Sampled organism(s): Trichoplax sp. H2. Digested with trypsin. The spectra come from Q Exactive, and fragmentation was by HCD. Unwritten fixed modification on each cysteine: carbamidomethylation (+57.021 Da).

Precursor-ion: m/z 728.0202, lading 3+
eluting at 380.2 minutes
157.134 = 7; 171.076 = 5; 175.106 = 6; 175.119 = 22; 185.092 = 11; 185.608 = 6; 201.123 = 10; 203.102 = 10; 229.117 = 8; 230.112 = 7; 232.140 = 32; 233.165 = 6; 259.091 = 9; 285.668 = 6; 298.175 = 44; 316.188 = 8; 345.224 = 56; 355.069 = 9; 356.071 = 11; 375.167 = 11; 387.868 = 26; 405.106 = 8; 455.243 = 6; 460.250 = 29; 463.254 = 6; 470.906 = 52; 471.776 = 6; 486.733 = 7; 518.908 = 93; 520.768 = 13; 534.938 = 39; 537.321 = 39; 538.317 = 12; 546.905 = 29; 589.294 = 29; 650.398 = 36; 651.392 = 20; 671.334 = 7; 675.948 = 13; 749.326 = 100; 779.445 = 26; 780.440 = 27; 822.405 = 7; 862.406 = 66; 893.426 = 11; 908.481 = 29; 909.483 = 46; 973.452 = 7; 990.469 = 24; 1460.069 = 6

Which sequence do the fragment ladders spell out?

The 3+ precursor at m/z 728.0202 corresponds to a neutral mass of 2181.039 Da.

y series, read from the C-terminus, beginning at water plus a proton (19.018):
y1 175.119: +156.101 = R
y2 232.140: +57.021 = G
y3 345.224: +113.084 = L/I
y4 460.250: +115.026 = D
y5 589.294: +129.044 = E
y6 749.326: +160.032 = C(+57.02)
y7 862.406: +113.080 = L/I
y8 990.469: +128.063 = Q
Last y -> MH+ (whole peptide): 1191.58 = an open gap

b series, read from the N-terminus, beginning at a proton (1.007):
b2 203.102: +202.095 = a gap that may be A + M, or T + T (this step gives no order)
b3 316.188: +113.086 = L/I
b4 463.254: +147.066 = F

b 463.254 plus y 990.469 differs from the neutral mass plus two protons by 729.33 = an open gap

The steps fix [202.095 Da]LF[729.33 Da]QLCEDLGR, where a mass stands for residues that they leave open. Leu and Ile weigh the same, so both are written L.

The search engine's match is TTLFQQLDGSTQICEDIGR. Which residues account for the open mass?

- TT: calculated 202.095, observed 202.095
- QQLDGST: calculated 729.329, observed 729.33
Calculated mass 2181.037 Da; observed 2181.039 Da.

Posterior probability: 99%
Peak identities:
- 175.119: y1+ +R
- 232.140: y2+ +G
- 345.224: y3+ +I
- 460.250: y4+ +D
- 589.294: y5+ +E
- 749.326: y6+ +C
- 375.167: y6++
- 862.406: y7+ +I
- 990.469: y8+ +Q
- 203.102: b2+ +TT
- 316.188: b3+ +L
- 463.254: b4+ +F
- 486.733: y8-H2O++
- 185.092: b2-H2O+
- 298.175: b3-H2O+
- 175.106: a2+
- 201.123: int(LD-CO)
- 229.117: int(LD)
- 230.112: int(TQ)
- 405.106: int(CED)